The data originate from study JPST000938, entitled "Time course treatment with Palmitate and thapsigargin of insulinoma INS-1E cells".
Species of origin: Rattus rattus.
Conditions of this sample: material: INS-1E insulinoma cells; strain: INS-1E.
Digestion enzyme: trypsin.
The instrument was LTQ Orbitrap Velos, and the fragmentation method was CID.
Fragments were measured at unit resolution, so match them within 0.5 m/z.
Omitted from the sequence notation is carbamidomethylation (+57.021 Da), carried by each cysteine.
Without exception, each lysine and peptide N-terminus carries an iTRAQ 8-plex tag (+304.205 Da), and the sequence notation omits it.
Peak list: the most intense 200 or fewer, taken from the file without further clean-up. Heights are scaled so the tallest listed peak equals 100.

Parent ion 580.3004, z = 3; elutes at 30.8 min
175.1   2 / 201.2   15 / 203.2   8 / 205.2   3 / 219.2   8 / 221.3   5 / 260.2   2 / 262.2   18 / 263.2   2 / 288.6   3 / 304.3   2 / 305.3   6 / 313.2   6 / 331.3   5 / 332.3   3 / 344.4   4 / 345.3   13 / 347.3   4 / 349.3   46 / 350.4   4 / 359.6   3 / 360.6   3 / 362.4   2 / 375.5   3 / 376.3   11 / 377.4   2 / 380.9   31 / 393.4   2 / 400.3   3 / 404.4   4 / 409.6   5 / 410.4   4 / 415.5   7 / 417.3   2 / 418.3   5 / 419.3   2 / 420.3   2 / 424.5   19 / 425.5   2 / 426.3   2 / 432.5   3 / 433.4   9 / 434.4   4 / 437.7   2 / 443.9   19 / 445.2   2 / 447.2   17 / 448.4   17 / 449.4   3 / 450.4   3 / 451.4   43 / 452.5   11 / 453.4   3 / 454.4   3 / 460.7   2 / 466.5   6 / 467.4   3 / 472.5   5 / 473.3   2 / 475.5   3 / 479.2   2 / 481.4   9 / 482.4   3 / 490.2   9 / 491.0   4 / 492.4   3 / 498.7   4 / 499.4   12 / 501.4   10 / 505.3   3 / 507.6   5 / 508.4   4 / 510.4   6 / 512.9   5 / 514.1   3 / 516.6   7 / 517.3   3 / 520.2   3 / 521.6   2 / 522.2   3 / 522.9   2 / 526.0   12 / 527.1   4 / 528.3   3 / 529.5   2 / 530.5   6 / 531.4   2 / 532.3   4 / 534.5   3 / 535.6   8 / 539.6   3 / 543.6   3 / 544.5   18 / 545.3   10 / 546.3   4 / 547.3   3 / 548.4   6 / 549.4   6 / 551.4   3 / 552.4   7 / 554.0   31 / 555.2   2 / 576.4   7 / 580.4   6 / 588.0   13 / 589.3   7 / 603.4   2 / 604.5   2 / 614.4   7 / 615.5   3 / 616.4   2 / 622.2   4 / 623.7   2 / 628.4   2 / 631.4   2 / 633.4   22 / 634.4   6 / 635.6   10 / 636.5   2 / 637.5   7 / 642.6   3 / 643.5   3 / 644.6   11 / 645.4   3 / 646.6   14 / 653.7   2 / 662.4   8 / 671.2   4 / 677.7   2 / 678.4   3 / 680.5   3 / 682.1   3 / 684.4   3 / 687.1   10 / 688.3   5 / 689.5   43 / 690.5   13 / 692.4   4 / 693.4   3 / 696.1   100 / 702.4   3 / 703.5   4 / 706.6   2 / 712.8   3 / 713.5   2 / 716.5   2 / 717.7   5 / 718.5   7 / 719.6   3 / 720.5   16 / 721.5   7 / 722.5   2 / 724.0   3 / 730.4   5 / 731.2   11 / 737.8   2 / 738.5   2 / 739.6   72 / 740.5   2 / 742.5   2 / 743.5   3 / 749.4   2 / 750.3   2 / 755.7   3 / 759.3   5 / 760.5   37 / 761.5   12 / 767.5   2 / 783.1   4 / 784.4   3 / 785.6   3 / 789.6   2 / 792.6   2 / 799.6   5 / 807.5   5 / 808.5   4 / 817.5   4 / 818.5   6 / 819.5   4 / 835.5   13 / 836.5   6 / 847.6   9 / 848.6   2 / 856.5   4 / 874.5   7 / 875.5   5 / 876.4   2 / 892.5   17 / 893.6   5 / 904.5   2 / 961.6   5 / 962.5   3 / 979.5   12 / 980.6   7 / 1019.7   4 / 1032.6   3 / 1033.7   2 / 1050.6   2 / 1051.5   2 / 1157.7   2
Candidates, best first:
1) AAEIASGDSANVSSR	0.99
Modified residues: only the fixed ones
Calculated monoisotopic mass: 1737.8800 Da
Matched intensity: 49%
Bond coverage: 11 of 14
Protein: Phosphatidylinositol 4,5-bisphosphate 3-kinase catalytic subunit beta isoform (Pik3cb, Q9Z1L0)
Measured neutral mass: 1737.879 Da
Assigned peaks: 262.2 -> y2 | 349.3 -> y3 | 350.4 -> y3 M+1 | 376.3 -> b1 | 377.4 -> b1 M+1 | 380.9 -> b5++ | 424.5 -> b6++ | 443.9 -> b7-H2O++ | 447.2 -> y9++ or b2 | 448.4 -> y4 | 449.4 -> y4 M+1 | 481.4 -> y10-H2O++ | 490.2 -> y10++ | 501.4 -> b8-H2O++ | 526.0 -> y11++ | 554.0 -> b9++ | 576.4 -> b3 | 633.4 -> y6 | 634.4 -> y6 M+1 | 646.6 -> b11++ | 687.1 -> b12-H2O++ | 689.5 -> b4 | 690.5 -> b4 M+1 | 696.1 -> b12++ | 720.5 -> y7 | 721.5 -> y7 M+1 | 739.6 -> b13++ | 742.5 -> b5-H2O | 760.5 -> b5 | 761.5 -> b5 M+1 | 835.5 -> y8 | 836.5 -> y8 M+1 | 847.6 -> b6 | 848.6 -> b6 M+1 | 892.5 -> y9 | 893.6 -> y9 M+1 | 979.5 -> y10 | 980.6 -> y10 M+1 | 1050.6 -> y11